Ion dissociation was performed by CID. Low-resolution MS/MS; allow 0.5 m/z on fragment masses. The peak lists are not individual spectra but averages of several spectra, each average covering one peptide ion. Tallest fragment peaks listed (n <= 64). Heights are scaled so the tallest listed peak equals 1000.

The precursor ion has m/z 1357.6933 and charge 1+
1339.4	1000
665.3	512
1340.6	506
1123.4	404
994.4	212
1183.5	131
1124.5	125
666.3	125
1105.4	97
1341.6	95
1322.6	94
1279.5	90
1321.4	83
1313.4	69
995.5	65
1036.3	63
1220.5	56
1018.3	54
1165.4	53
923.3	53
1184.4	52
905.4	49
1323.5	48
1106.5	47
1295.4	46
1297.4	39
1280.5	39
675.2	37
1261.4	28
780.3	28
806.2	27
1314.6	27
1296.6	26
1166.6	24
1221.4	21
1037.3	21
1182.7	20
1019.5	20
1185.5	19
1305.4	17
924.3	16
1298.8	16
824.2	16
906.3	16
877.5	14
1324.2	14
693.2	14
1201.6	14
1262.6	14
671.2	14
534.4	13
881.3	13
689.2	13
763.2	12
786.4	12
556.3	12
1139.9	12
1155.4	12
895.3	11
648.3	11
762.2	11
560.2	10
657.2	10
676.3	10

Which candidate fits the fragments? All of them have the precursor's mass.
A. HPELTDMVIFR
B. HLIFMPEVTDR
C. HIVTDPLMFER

HPELTDMVIFR (A).

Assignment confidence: 99%
Fragment annotation:
  665.3 y5
  666.3 y5 isotope
  675.2 b6-H2O
  676.3 b6-H2O isotope
  780.3 y6
  806.2 b7-H2O
  905.4 b8-H2O
  994.4 y8
  995.5 y8 isotope
  1105.4 y9-H2O
  1106.5 y9-H2O isotope
  1123.4 y9
  1124.5 y9 isotope
  1183.5 b10
  1184.4 b10 isotope
  1220.5 y10
  1221.4 y10 isotope